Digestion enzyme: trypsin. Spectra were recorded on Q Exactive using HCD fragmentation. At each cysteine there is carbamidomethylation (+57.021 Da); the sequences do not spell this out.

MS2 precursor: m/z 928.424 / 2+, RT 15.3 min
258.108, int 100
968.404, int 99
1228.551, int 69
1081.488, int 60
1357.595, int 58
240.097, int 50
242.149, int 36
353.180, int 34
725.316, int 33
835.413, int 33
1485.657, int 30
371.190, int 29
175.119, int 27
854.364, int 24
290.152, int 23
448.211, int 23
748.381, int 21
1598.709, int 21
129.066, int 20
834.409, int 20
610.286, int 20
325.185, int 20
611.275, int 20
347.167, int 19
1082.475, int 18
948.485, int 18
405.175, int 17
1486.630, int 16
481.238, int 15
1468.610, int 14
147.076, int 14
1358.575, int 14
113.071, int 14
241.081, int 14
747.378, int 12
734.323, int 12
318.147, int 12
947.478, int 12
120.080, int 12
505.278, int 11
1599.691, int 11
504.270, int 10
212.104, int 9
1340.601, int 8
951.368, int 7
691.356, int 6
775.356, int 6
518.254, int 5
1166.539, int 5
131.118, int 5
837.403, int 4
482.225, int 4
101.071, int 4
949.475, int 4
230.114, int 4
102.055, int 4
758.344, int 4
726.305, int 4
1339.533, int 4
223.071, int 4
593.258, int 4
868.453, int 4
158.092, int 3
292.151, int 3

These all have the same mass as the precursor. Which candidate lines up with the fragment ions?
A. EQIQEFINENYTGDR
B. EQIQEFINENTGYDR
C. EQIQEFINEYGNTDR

A; EQIQEFINENYTGDR. b and y ions with a match: 14 for A, 12 for B and 11 for C.

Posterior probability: 99%
Peak identities: 101.071 is imm Q, 102.055 is a1, 120.080 is imm F, 158.092 is y1-NH3, 175.119 is y1, 230.114 is a2, 240.097 is b2-H2O, 241.081 is b2-NH3, 242.149 is int(QI), 258.108 is b2, 347.167 is y3, 353.180 is b3-H2O, 371.190 is b3, 405.175 is int(QEF), 448.211 is y4, 481.238 is b4-H2O, 482.225 is b4-NH3, 593.258 is y5-H2O, 610.286 is b5-H2O, 611.275 is y5, 725.316 is y6, 734.323 is y12-H2O^2+, 758.344 is b6-NH3, 775.356 is b6, 854.364 is y7, 951.368 is y8-NH3, 968.404 is y8, 1081.488 is y9, 1228.551 is y10, 1357.595 is y11, 1468.610 is y12-NH3, 1485.657 is y12